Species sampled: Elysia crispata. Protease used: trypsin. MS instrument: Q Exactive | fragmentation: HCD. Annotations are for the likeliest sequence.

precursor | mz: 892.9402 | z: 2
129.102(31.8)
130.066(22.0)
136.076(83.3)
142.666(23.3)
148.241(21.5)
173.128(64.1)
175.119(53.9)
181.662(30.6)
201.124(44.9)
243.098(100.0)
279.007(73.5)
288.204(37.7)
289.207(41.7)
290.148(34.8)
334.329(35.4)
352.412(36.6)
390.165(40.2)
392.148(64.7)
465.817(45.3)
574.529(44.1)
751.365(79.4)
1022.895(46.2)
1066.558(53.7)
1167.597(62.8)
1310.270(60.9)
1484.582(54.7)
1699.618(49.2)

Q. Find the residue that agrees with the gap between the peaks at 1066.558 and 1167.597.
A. Delta = 101.039; match: threonine (T) (residue mass 101.048).

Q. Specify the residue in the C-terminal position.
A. R, that is, arginine.

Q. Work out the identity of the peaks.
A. 175.119 is y1 +R, 290.148 is y2 +D, 751.365 is y6, 1066.558 is y9 +TTL, 1167.597 is y10 +T, 243.098 is b2 +(+42.01)-AE, 390.165 is b3 +F, 392.148 is int. EFD, 136.076 is imm Y

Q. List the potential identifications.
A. (+42.01)-AEFDLTTTLGQYLDR, very strong, 99%

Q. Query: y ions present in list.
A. y1, y2, y6, y9 and y10.

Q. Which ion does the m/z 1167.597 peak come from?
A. The peak at m/z 1167.597 is assigned to y10, which represents the last 10 residues (TTTLGQYLDR), charge 1+.